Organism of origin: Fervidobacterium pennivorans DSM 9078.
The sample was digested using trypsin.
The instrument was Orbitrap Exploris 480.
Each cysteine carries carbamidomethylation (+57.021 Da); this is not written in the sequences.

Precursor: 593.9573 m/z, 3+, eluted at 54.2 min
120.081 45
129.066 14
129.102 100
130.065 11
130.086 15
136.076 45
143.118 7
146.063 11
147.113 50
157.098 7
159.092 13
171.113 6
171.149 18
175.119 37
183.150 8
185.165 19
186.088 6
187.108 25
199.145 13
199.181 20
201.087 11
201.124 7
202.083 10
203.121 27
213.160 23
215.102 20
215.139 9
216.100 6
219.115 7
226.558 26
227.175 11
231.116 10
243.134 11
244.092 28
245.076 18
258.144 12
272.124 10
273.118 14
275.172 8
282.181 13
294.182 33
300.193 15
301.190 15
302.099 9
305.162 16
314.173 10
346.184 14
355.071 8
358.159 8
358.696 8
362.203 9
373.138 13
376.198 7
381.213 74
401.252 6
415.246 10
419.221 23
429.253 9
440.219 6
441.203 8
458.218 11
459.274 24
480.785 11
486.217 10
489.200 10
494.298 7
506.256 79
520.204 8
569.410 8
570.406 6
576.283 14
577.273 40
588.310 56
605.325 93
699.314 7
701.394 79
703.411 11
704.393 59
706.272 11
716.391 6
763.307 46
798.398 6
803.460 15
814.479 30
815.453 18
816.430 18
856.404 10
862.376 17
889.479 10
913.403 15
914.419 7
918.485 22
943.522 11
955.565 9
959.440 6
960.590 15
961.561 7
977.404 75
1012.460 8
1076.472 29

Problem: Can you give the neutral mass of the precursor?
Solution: The m/z less the proton mass (1.00728), all multiplied by 3, is 1778.850 Da.

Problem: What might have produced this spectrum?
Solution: KM(ox)DEWGVDVVVSGSQK
Confidence: 0.90
Also possible: KMDEW(ox)GVDVVVSGSQK (0.05)

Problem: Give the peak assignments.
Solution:
- y1-H2O, 129.102
- y6, 605.325
- y5, 506.256
- b8, 977.404
- y7, 704.393
- y1, 147.113
- b6, 763.307
- b9, 1076.472
- y4, 419.221
- y9, 918.485
- b7, 862.376
- b8-CH4SO, 913.403
- y8, 803.460
- y1-NH3, 130.086
- int GSQ, 273.118
- immonium W, 159.092
- y2-NH3, 258.144
- int GVD, 272.124
- int VDV, 314.173
- b8^2, 489.200
- y3, 362.203
- b4, 520.204
- y2, 275.172
- b6-CH4SO, 699.314

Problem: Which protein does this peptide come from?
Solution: Serine-pyruvate aminotransferase/archaeal aspartate aminotransferase (Ferpe_0342, H9UAE0), residues 176 to 191.

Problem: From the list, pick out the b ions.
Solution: b4, b6, b7, b8 and b9.

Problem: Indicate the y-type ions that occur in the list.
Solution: y1, y2, y3, y4, y5, y6, y7, y8 and y9.

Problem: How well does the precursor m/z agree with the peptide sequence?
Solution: m/z calculated: 593.9576. Resulting error: -0.5 ppm.